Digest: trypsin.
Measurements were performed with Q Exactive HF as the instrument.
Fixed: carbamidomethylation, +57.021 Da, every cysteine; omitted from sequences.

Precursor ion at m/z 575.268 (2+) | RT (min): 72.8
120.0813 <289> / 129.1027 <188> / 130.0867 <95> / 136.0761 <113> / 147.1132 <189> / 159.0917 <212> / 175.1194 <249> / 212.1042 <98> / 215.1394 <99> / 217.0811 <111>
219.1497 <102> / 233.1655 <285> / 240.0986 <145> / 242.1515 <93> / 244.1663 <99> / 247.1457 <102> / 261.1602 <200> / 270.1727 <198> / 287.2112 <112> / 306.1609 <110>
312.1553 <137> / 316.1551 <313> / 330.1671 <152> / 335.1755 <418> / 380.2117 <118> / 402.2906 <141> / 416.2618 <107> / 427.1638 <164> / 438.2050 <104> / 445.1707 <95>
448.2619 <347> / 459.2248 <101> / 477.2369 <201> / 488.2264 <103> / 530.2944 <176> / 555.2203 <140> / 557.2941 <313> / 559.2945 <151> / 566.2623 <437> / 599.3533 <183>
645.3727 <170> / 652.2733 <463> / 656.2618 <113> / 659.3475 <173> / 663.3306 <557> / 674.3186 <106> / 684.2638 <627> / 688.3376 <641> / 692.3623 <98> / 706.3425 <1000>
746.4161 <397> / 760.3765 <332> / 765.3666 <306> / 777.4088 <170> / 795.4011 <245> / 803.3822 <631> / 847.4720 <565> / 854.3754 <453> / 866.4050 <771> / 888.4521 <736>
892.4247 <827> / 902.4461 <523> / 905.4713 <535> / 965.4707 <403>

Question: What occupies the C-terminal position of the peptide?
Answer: Residue: lysine (K).

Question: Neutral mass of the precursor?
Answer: By the relation M = (m/z − 1.00728) × 2, M is 1148.521 Da.

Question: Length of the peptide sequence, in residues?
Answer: The peptide has 9 residues.

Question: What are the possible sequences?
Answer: QEWEEIGMK (99%)

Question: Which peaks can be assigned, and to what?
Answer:
y(6)	706.3425
y(7)	892.4247
y(6)-18	688.3376
b(5)-18	684.2638
b(7)-18	854.3754
parent-18(2+)	566.2623
y(3)	335.1755
y(4)	448.2619
Imm-W	159.0917
y(1)	147.1132
y(1)-18	129.1027
b(3)-17	427.1638
y(5)-18	559.2945
b(2)-18	240.0986
b(4)-18	555.2203
y(7)-17(2+)	438.2050
int EWE	445.1707
y(1)-17	130.0867

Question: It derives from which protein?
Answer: Actin like protein ALP1 (BN1205_070570, B6KS69, Toxoplasma gondii), residues 394 to 402.

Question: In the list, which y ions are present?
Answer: y1, y3, y4, y6 and y7.